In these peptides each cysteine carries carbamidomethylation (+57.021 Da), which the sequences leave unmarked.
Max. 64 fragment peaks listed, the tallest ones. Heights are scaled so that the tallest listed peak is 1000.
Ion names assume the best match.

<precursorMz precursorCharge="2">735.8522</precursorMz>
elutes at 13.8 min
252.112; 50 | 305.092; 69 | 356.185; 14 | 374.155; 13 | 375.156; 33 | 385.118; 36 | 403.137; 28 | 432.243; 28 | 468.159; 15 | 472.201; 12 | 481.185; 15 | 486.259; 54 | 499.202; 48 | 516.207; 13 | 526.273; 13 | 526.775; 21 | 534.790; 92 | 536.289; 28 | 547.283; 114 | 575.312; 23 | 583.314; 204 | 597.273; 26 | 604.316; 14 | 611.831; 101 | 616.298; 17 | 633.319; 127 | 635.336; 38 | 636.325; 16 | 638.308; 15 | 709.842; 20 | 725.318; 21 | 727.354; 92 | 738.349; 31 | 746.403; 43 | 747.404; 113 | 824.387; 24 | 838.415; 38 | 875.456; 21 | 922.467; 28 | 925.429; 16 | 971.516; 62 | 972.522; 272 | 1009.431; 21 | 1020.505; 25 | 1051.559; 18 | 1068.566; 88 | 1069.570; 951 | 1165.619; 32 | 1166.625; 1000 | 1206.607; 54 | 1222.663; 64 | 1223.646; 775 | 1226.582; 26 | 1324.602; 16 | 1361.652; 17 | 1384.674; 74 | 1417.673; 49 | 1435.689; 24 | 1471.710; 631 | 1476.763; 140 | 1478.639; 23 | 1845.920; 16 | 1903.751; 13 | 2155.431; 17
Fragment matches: y4 (432.243), y5 +N(deam) (547.283), y7 +LS (747.404), y8 +Q (875.456), y9 +P (972.522), y10 +P (1069.570), y11 +P (1166.625), y12 +G (1223.646), b3 +SCG (305.092), b5 +PP (499.202), b13 (1324.602), y6-H2O (616.298), y10-H2O (1051.559), y10-H2O(2+) (526.273), y10-NH3(2+) (526.775), y11-NH3(2+) (575.312), y12-NH3 (1206.607), b5-H2O (481.185), precursor-NH3(2+) (727.354)
Top candidate: SCGPPPQLSN(deam)GEVK
Chance of being right: 0.55
Also possible: SCGPPPQ(deam)LSNGEVK [0.40]
From protein: Complement factor H-related protein 5 (CFHR5, Q9BXR6); Location: 207-220; Precursor neutral mass: 1469.690 Da

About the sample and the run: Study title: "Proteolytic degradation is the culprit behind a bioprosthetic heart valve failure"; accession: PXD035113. Source species: Homo sapiens. Protease for the digest: trypsin. The spectra were recorded on maXis.